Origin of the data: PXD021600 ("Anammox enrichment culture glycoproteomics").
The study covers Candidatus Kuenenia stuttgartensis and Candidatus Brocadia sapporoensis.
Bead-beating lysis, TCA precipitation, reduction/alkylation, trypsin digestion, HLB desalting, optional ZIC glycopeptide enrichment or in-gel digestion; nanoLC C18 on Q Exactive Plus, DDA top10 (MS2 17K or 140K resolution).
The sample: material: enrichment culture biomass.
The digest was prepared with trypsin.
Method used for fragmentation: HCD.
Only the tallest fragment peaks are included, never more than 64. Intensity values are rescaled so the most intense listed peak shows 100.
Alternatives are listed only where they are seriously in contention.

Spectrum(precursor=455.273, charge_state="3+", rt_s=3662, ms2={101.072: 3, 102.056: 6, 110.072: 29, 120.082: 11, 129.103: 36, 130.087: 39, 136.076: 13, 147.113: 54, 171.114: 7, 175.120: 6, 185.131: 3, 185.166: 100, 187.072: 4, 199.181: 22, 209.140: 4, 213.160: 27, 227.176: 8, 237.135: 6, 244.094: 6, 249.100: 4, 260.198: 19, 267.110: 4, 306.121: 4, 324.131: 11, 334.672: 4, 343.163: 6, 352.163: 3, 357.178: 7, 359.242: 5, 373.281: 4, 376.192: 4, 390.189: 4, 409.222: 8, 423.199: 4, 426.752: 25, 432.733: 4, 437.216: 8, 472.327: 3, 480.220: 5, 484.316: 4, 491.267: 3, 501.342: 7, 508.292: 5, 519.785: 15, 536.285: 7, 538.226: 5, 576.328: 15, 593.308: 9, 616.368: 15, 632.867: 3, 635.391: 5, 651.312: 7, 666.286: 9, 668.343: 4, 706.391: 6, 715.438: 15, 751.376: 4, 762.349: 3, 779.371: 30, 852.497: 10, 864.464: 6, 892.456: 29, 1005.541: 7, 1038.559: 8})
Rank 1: VLLGEHVDQLIK
ID confidence: 99%
Next best: none found
PTMs: none | Chemical formula: C62H106N16O18 | Intensity explained: 73% | Backbone bonds with an ion: 10 of 11 | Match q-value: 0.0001 | Neutral mass: 1362.797 Da | Stretches of unproven order: G4-E5
Assignments:
| m/z | ion |
|---|---|
| 185.17 | a(2) |
| 147.11 | y(1) |
| 130.09 | y(1)-NH3 |
| 129.10 | y(1)-H2O |
| 110.07 | immonium H |
| 213.16 | b(2) |
| 426.75 | y(7)++ |
| 199.18 | int. LL-CO |
| 260.20 | y(2) |
| 715.44 | y(6) |
| 576.33 | y(10)++ |
| 616.37 | y(5) |
| 519.79 | y(9)++ |
| 324.13 | int. GEH |
| 852.50 | y(7) |
| 1038.56 | y(9) |
| 227.18 | int. LL |
| 437.22 | int. LGEH |
| 501.34 | y(4) |
| 171.11 | int. LG |
| 357.18 | int. DQL |
| 244.09 | int. DQ |
| 237.14 | int. HV |
| 343.16 | int. VDQ |
| 102.06 | immonium E |
| 480.22 | int. HVDQ |
| 267.11 | int. EH |
| 423.20 | int. GEHV |
| 484.32 | y(4)-NH3 |
| 373.28 | y(3) |
| 306.12 | int. GEH-H2O |
| 209.14 | int. HV-CO |
| 249.10 | int. EH-H2O |
| 187.07 | int. GE |
| 101.07 | immonium Q |
| 352.16 | int. HVD |
| 632.87 | y(11)++ |